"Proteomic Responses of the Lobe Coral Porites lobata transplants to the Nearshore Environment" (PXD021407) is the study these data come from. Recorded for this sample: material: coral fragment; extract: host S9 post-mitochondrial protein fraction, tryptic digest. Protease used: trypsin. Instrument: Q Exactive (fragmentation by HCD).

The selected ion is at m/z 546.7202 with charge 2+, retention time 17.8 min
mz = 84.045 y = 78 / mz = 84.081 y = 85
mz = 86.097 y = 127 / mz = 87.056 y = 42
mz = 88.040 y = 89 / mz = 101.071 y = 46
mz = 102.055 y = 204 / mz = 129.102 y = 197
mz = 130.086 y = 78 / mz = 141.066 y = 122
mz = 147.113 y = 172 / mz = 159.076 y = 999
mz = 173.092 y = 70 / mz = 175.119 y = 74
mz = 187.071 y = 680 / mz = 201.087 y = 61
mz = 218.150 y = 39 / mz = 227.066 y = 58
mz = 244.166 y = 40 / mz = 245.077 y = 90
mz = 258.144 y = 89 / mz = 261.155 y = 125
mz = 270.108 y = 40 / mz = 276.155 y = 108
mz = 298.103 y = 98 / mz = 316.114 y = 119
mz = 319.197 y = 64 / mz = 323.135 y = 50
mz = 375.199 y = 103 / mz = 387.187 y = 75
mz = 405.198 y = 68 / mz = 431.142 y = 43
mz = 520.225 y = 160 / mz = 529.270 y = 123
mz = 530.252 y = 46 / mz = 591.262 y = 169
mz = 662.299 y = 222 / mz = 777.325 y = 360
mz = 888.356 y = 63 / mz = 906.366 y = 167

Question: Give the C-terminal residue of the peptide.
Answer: Lysine, i.e. K.

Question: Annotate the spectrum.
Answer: 147.113 y1 +K, 276.155 y2 +E, 405.198 y3 +E, 520.225 y4 +D, 591.262 y5 +A, 662.299 y6 +A, 777.325 y7 +D, 906.366 y8 +E, 187.071 b2 +DA, 316.114 b3 +E, 431.142 b4 +D, 129.102 y1-H2O, 130.086 y1-NH3, 258.144 y2-H2O, 387.187 y3-H2O, 888.356 y8-H2O, 298.103 b3-H2O, 88.040 a1, 159.076 a2, 173.092 int AE-CO, 201.087 int AE, 227.066 int ED-H2O, 245.077 int ED, 84.045 imm(E-H2O), 84.081 imm(K-NH3), 102.055 imm(E)

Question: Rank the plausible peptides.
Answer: DAEDAADEEK
Confidence: very strong, 99%
Other candidates: none

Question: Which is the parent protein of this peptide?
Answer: Uncharacterized protein (PLOB_00003347, A0ABN8Q7F7), residues 24 to 33.

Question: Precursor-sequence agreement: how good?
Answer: Calc. m/z 546.7200, error +0.3 ppm.

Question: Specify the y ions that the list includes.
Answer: y1, y2, y3, y4, y5, y6, y7 and y8.